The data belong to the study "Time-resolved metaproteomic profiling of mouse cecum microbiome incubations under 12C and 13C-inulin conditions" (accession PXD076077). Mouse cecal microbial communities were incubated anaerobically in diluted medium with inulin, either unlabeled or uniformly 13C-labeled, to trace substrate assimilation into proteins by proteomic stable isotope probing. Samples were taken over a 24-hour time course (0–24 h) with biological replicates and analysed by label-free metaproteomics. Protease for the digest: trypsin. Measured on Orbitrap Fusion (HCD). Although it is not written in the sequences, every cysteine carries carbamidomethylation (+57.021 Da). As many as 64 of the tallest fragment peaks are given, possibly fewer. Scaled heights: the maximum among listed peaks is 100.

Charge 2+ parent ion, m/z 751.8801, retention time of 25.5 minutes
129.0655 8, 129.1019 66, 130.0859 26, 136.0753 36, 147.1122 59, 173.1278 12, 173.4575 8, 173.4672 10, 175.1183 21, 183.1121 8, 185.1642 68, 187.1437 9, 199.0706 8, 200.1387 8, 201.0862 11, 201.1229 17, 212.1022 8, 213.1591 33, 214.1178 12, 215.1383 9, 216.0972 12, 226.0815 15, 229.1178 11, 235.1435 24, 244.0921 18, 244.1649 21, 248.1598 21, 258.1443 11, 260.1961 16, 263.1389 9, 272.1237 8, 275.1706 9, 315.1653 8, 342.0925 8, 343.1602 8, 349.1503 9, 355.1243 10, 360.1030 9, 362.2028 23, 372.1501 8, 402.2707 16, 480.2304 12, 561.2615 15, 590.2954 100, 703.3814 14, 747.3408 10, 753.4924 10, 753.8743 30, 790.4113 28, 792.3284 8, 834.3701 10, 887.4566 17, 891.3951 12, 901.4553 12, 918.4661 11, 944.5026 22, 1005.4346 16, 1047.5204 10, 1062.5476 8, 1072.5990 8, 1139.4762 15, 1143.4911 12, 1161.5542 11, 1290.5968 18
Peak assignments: y1-18 (129.1019); y1-17 (130.0859); y1 (147.1122); a2 (185.1642); b2 (213.1591); y2-17 (258.1443); y2 (275.1706); internal VEN (343.1602); y3 (362.2028); internal NEQ (372.1501); y5 (590.2954); y6 (703.3814); y7 (790.4113); y8 (918.4661); y9 (1047.5204); y10 (1161.5542); y11 (1290.5968)
Assignment: LVENEQSLPMSQK
Chance of being right: 0.99
Other possibilities: -
Molecular formula: C63H107N17O23S; Monoisotopic mass: 1501.7446 Da; Precursor error: +0.7 ppm; Backbone bonds with an ion: 10 of 12; Measured neutral mass: 1501.746 Da; Cleavage: one end was not made by the enzyme